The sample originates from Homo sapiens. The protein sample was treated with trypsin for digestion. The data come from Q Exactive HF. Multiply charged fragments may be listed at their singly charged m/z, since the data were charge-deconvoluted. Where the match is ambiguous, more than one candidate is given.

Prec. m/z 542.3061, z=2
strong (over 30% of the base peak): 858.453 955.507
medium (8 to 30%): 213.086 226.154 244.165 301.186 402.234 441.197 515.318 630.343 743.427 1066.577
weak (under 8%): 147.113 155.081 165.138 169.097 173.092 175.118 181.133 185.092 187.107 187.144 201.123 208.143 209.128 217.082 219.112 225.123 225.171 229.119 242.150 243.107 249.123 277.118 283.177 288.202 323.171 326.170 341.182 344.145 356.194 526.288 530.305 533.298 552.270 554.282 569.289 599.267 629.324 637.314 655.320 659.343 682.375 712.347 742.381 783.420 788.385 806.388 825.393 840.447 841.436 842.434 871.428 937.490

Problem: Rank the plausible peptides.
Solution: KPDIDITGPK
Assignment confidence: 99%

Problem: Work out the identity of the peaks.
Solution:
147.11	y1
155.08	int(GP)
185.09	int(PD-28)
201.12	int(DI-28)
208.14	b2-18
209.13	b2-17
213.09	int(PD)
226.15	b2
229.12	int(DI)
244.17	y2
283.18	y3-18
301.19	y3
323.17	b3-18
326.17	int(PDI)
341.18	b3
344.15	int(DID)
402.23	y4
441.20	int(PDID)
515.32	y5
533.30	parent-18^2+
552.27	b5-17
554.28	int(PDIDI)
569.29	b5
630.34	y6
682.38	b6
743.43	y7
783.42	b7
840.45	b8
841.44	y8-17
858.45	y8
937.49	b9
955.51	y9

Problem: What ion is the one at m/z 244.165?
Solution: The peak at m/z 244.165 belongs to y2, i.e. the last 2 residues (PK), charge 1+.

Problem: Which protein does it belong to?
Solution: Neuroblast differentiation-associated protein AHNAK (AHNAK, Q09666), residues 3375 to 3384.

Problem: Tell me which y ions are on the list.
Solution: y1, y2, y3, y4, y5, y6, y7, y8 and y9.